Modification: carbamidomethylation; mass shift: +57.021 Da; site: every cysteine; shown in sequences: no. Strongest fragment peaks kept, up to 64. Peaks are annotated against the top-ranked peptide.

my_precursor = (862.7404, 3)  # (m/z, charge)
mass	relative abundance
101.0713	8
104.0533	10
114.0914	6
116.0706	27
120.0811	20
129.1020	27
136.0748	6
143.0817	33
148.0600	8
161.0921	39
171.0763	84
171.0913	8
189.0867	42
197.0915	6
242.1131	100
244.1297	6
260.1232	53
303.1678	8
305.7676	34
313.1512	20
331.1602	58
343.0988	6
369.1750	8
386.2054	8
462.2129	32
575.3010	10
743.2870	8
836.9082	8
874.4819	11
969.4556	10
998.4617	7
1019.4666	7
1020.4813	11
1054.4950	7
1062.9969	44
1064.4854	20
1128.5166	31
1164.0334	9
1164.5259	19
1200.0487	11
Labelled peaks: imm(Q) (101.0713), imm(M) (104.0533), imm(F) (120.0811), imm(Y) (136.0748), internal AA (143.0817), y1 (148.0600), a2 (161.0921), b2-H2O (171.0763), b2 (189.0867), b3-H2O (242.1131), internal TAA (244.1297), b3 (260.1232), b4-H2O (313.1512), b4 (331.1602), y4 (462.2129), y5 (575.3010), y15²⁺ (836.9082), y8 (874.4819), y18²⁺ (1019.4666), y19-NH3²⁺ (1054.4950), y19²⁺ (1062.9969), y20²⁺ (1128.5166), y21²⁺ (1164.0334), y21²⁺+i (1164.5259)
Candidate: STAAMSTYTGIFTDQVLSVLKGEE and a potassium ion in place of a proton (+37.956 Da), position not fixed by the fragments (confidence 40%)

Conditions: The biological material was derived from Homo sapiens. The sample: material: HDL from plasma; clinical group: healthy control (potential kidney donor). The protein sample was treated with trypsin for digestion. The spectra were recorded on Q Exactive.